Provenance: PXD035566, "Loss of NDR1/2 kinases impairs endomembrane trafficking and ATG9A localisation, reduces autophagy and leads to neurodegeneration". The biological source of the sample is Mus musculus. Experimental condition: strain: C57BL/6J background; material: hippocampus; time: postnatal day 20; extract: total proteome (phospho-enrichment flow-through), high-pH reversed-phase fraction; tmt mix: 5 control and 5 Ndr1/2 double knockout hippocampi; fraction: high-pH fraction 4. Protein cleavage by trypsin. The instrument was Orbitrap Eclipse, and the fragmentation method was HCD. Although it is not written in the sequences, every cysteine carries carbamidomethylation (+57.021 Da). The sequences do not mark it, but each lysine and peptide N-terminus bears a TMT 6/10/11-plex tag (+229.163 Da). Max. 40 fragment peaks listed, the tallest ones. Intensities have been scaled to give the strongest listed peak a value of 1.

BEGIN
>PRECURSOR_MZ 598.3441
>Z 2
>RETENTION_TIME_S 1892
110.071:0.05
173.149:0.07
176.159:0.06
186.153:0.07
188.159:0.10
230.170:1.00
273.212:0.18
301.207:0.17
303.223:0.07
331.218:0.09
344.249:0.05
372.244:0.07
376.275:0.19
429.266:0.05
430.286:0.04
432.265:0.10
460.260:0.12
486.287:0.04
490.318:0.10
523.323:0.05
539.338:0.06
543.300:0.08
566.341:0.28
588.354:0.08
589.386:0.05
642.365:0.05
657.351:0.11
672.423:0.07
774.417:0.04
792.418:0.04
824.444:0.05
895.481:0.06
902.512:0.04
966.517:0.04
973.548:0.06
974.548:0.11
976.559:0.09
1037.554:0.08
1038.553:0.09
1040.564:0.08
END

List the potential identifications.
AAGGGNYK (firm)

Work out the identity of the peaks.
230.17 whole tag | 273.21 a1 | 301.21 b1 | 344.25 a2 | 372.24 b2 | 376.28 y1 | 429.27 b3 | 486.29 b4 | 539.34 y2 | 657.35 b6 | 824.44 y6 | 895.48 y7

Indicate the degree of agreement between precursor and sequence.
Using the theoretical m/z of 598.3454, one obtains an error of -2.2 ppm.